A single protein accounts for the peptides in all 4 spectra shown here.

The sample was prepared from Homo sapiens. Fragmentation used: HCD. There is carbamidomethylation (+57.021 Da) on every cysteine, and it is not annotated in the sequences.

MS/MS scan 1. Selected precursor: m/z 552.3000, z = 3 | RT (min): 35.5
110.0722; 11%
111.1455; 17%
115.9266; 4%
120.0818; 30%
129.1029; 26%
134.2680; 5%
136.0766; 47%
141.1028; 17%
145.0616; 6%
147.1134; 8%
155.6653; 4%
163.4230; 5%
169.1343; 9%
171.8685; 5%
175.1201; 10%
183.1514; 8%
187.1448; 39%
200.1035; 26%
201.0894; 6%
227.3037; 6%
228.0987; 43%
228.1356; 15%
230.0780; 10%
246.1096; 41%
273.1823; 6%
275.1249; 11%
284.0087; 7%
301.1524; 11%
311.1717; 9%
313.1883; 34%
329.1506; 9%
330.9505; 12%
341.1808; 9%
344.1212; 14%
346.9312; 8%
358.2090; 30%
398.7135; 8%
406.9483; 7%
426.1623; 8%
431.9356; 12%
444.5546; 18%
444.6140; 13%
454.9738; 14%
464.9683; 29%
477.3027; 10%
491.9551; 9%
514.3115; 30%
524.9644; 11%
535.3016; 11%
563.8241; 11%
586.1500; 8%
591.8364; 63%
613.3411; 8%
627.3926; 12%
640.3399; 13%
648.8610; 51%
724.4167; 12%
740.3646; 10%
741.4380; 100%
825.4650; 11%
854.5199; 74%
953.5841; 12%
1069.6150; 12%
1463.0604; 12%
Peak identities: 147.1134 is y1 +K, 358.2090 is y3 +PN, 514.3115 is y4 +R, 627.3926 is y5 +L, 741.4380 is y6 +N, 854.5199 is y7 +I, 953.5841 is y8 +V, 477.3027 is y8++, 591.8364 is y11++ +GGD, 648.8610 is y12++ +N, 145.0616 is b2 +SG, 246.1096 is b3 +T, 129.1029 is y1-H2O, 724.4167 is y6-NH3, 228.0987 is b3-H2O, 341.1808 is b4-H2O, 640.3399 is b13-H2O++, 228.1356 is int. LN, 230.0780 is int. GGD, 344.1212 is int. NGGD
Hits:
1. SGTLNGGDVINLRPNK 99%

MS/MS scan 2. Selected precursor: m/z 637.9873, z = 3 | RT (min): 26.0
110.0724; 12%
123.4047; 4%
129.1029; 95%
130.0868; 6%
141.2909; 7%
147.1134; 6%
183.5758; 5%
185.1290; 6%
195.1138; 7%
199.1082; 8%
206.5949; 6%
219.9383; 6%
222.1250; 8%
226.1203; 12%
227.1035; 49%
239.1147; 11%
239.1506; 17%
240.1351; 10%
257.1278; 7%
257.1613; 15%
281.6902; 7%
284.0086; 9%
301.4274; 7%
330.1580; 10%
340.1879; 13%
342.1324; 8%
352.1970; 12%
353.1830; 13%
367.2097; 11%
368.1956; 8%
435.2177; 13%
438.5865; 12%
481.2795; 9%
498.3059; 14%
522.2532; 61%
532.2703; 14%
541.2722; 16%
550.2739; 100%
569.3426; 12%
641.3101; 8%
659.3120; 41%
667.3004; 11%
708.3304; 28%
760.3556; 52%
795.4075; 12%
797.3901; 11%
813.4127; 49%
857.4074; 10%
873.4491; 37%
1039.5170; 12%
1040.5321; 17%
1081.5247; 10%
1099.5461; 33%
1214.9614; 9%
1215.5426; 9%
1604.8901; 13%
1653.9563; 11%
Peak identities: 147.1134 is y1 +K, 435.2177 is y4 +SSN, 522.2532 is y5 +S, 659.3120 is y6 +H, 330.1580 is y6++, 760.3556 is y7 +T, 873.4491 is y8 +L, 1099.5461 is y10 +PE, 550.2739 is y10++, 257.1613 is b2 +KQ, 498.3059 is b4 +QI, 569.3426 is b5 +A, 813.4127 is b7 +ED, 1039.5170 is b9 +PE, 129.1029 is y1-H2O, 130.0868 is y1-NH3, 1081.5247 is y10-H2O, 541.2722 is y10-H2O++, 239.1506 is b2-H2O, 240.1351 is b2-NH3, 367.2097 is b3-H2O, 368.1956 is b3-NH3, 481.2795 is b4-NH3, 795.4075 is b7-H2O, 185.1290 is int. IA, 199.1082 is int. PE-CO, 227.1035 is int. PE, 239.1147 is int. TH, 340.1879 is int. PEL, 342.1324 is int. EDP, 352.1970 is int. LTH, 110.0724 is immonium H
Hits:
1. KQQIAEDPELTHSSSNK 99%

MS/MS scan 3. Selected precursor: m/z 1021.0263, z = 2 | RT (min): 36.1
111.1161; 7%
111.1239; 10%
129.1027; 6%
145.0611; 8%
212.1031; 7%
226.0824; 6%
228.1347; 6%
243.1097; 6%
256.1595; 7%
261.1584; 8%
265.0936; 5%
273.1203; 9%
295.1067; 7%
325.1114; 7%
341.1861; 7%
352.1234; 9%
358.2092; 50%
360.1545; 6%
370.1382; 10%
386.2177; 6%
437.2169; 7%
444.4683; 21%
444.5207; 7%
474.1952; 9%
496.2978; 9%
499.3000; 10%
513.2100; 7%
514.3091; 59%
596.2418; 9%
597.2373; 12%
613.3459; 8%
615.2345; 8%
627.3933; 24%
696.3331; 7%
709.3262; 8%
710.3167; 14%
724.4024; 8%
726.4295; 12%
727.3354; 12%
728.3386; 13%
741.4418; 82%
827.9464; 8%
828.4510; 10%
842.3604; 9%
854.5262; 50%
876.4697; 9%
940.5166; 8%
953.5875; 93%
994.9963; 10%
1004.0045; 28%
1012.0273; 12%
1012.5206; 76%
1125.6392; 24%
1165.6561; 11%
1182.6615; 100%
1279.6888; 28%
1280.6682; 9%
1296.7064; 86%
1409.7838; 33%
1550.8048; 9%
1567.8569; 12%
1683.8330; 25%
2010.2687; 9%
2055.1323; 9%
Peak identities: 261.1584 is y2 +NK, 358.2092 is y3 +P, 514.3091 is y4 +R, 627.3933 is y5 +L, 741.4418 is y6 +N, 854.5262 is y7 +I, 953.5875 is y8 +V, 1125.6392 is y10 +GD, 1182.6615 is y11 +G, 1296.7064 is y12 +N, 1409.7838 is y13 +L, 1567.8569 is y15 +GT, 827.9464 is y16++ +S, 145.0611 is b2 +SG, 273.1203 is b3 +Q, 474.1952 is b5 +NS, 1683.8330 is b17, 129.1027 is y1-H2O, 341.1861 is y3-NH3, 496.2978 is y4-H2O, 724.4024 is y6-NH3, 1279.6888 is y12-NH3, 876.4697 is y17-NH3++, 370.1382 is b4-NH3, 513.2100 is b6-H2O, 615.2345 is b7-NH3, 727.3354 is b8-H2O, 842.3604 is b9-NH3, 1012.0273 is parent-H2O++, 1012.5206 is parent-NH3++, 212.1031 is int. PN, 228.1347 is int. LN, 243.1097 is int. QN, 360.1545 is int. NSGT, 828.4510 is y16++ iso1
Hits:
1. SGQNSGTLNGGDVINLRPNK 99%

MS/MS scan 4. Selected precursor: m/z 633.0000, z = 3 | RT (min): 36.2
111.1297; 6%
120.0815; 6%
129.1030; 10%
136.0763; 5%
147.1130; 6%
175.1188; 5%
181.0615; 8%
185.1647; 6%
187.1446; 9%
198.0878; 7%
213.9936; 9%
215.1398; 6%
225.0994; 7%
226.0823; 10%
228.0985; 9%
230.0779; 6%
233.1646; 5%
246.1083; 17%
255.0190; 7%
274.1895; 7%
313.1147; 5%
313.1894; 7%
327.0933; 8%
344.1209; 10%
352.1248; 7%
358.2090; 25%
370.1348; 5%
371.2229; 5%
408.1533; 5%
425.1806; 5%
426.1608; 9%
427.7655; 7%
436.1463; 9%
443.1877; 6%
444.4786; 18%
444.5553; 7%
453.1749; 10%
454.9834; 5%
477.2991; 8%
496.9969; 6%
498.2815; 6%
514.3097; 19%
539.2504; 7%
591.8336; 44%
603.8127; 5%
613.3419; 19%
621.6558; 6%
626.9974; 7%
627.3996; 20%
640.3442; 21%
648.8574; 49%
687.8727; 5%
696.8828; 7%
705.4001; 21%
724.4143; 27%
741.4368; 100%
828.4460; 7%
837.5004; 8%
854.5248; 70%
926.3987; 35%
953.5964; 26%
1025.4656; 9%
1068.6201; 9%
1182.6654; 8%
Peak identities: 147.1130 is y1 +K, 358.2090 is y3 +PN, 514.3097 is y4 +R, 627.3996 is y5 +L, 741.4368 is y6 +N, 371.2229 is y6++, 854.5248 is y7 +I, 427.7655 is y7++, 953.5964 is y8 +V, 477.2991 is y8++, 1068.6201 is y9 +D, 1182.6654 is y11 +GG, 591.8336 is y11++, 648.8574 is y12++ +N, 705.4001 is y13++ +L, 129.1030 is y1-H2O, 724.4143 is y6-NH3, 837.5004 is y7-NH3, 640.3442 is y12-NH3++, 696.8828 is y13-NH3++, 225.0994 is b2-H2O, 226.0823 is b2-NH3, 313.1147 is b3-NH3, 370.1348 is b4-NH3, 926.3987 is b10-H2O, 1025.4656 is b11-H2O, 626.9974 is parent-H2O+++, 187.1446 is int. TL-CO, 215.1398 is int. TL, 228.0985 is int. SGT-H2O, 230.0779 is int. GGD, 246.1083 is int. SGT, 344.1209 is int. NGGD
Hits:
1. QNSGTLNGGDVINLRPNK 99%

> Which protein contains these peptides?
Ras-related protein Rab-23 (RAB23, Q9ULC3).

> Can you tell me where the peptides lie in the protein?
KQQIAEDPELTHSSSNK (174-190), SGQNSGTLNGGDVINLRPNK (202-221), QNSGTLNGGDVINLRPNK (204-221), SGTLNGGDVINLRPNK (206-221).

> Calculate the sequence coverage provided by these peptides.
They account for 37 of the protein's 237 residues (16%).